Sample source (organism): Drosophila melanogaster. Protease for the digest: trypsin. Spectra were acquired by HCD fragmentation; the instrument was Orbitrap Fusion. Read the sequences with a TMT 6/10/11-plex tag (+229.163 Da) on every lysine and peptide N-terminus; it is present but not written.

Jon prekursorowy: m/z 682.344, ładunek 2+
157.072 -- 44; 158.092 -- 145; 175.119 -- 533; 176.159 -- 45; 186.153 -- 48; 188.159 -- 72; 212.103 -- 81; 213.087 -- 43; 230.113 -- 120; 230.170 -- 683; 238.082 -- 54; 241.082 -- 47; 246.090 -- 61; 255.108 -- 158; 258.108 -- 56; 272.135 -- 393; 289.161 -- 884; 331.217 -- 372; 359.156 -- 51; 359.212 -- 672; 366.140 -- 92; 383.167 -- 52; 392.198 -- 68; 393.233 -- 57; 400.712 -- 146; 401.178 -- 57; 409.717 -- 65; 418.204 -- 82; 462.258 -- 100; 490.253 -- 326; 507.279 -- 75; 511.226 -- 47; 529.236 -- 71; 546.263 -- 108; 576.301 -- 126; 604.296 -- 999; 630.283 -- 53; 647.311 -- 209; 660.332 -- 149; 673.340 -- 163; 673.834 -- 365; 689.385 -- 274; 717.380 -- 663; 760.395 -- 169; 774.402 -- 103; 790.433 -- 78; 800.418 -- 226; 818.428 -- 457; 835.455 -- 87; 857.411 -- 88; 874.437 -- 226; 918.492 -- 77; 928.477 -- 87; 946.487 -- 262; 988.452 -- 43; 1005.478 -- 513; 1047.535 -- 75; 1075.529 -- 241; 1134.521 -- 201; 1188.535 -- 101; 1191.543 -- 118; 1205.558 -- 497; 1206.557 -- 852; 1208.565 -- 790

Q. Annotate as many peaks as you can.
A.
175.12  y1
289.16  y2
418.20  y3
546.26  y4
647.31  y5
760.40  y6
874.44  y7
1005.48  y8
359.21  b1
490.25  b2
604.30  b3
717.38  b4
818.43  b5
946.49  b6
1075.53  b7
158.09  y1-NH3
272.14  y2-NH3
401.18  y3-NH3
529.24  y4-NH3
630.28  y5-NH3
857.41  y7-NH3
988.45  y8-NH3
800.42  b5-H2O
928.48  b6-H2O
331.22  a1
462.26  a2
576.30  a3
689.39  a4
790.43  a5
918.49  a6
1047.54  a7
673.34  precursor-H2O^2
673.83  precursor-NH3^2
212.10  int(TQ-H2O)
230.11  int(TQ)
246.09  int(MN)
258.11  int(QE)
359.16  int(TQE)
230.17  tag ion

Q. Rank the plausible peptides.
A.
1) EMNLTQENR, probability 0.99

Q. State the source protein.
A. small monomeric GTPase (Rap2l, O96692), residues 163 to 171.

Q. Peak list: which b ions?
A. b1, b2, b3, b4, b5, b6 and b7.

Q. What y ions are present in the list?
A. y1, y2, y3, y4, y5, y6, y7 and y8.